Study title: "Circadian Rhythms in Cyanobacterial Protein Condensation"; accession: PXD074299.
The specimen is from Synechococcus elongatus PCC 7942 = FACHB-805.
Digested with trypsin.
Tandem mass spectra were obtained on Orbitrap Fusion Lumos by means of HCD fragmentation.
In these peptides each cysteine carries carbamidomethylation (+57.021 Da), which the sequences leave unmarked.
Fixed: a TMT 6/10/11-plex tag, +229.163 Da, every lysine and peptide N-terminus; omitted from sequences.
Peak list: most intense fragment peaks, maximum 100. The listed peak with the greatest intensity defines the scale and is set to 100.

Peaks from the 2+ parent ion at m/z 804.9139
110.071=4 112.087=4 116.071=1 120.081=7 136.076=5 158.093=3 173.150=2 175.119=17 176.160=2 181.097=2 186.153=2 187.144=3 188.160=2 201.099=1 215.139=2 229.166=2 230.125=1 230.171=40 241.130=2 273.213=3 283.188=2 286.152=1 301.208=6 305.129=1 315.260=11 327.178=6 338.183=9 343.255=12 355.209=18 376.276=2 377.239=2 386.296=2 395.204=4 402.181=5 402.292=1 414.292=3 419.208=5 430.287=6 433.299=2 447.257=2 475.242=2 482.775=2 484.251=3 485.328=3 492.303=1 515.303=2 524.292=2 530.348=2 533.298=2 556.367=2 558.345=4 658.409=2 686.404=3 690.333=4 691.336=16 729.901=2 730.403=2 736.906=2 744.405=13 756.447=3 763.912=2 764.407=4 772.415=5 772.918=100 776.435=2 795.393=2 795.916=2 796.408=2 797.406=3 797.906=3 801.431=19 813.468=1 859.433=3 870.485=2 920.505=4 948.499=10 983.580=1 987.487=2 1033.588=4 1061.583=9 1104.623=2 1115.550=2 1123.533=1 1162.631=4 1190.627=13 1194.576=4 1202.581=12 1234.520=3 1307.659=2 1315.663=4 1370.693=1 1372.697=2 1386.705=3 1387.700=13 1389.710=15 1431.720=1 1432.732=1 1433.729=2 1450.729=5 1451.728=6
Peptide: ISQQDFIEPM[Oxidation]R
P(correct): 99%
Other candidates: -
Formula: C67[13C]4H114N17[15N]O22S
Calculated mass: 1607.8180 Da
Error: -3.0 ppm
Bonds covered: 9 of 10
Neutral mass: 1607.813 Da
Order taken from the database: P9-M10
Interpreted peaks:
112.09	immonium R-NH3
120.08	immonium F
158.09	y(1)-NH3
175.12	y(1)
230.17	intact tag
305.13	y(2)-NH3
315.26	a(1)
343.26	b(1)
355.21	y(3)-CH4SO
402.18	y(3)-NH3
402.29	a(2)
419.21	y(3)
430.29	b(2)
484.25	y(4)-CH4SO
530.35	a(3)
558.35	b(3)
658.41	a(4)
686.40	b(4)
744.41	y(6)-CH4SO
772.92	precursor-CH4SO^2+
795.92	precursor-H2O^2+
796.41	precursor-NH3^2+
801.43	b(5)
859.43	y(7)-CH4SO
920.51	a(6)
948.50	b(6)
987.49	y(8)-CH4SO
1033.59	a(7)
1061.58	b(7)
1115.55	y(9)-CH4SO
1162.63	a(8)
1190.63	b(8)
1202.58	y(10)-CH4SO